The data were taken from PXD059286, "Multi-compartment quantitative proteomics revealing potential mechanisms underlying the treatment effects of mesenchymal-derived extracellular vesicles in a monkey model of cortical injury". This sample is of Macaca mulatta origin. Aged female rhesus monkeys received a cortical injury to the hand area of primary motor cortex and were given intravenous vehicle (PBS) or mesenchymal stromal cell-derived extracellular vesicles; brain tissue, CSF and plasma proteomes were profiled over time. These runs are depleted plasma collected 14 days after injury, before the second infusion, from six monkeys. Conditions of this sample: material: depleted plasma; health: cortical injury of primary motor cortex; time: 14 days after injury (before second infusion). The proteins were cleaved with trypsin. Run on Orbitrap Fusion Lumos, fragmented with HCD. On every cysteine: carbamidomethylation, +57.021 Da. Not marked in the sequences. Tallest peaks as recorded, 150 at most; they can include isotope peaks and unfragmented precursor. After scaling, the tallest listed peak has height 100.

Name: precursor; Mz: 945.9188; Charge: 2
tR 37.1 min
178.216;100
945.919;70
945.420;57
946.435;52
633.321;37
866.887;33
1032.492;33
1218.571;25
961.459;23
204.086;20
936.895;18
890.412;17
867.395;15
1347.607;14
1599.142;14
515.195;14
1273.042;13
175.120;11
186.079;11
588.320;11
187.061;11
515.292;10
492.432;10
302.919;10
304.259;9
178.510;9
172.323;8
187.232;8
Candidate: GTPCQEWAAQEPHSHR
Certainty: very strong, 99%
Elemental formula: C79H115N27O26S
Calculated monoisotopic mass: 1889.8227 Da
Mass error: +0.2 ppm
Explained intensity: 45%
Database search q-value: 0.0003
Source protein: Plasminogen (PLG, P12545)
Protein positions: 499-514
Protein's organism: Macaca mulatta
Observed mass: 1889.823 Da
Stretches of unproven order: G1-T2, P3-Q5, Q10-E11, P12-H15
Peak annotations: 175.12 [y1], 633.32 [y5], 866.89 [y14^2], 867.40 [y14^2 13C], 890.41 [y7], 936.90 [p-18^2], 945.92 [p^2], 961.46 [y8], 1032.49 [y9], 1218.57 [y10], 1347.61 [y11]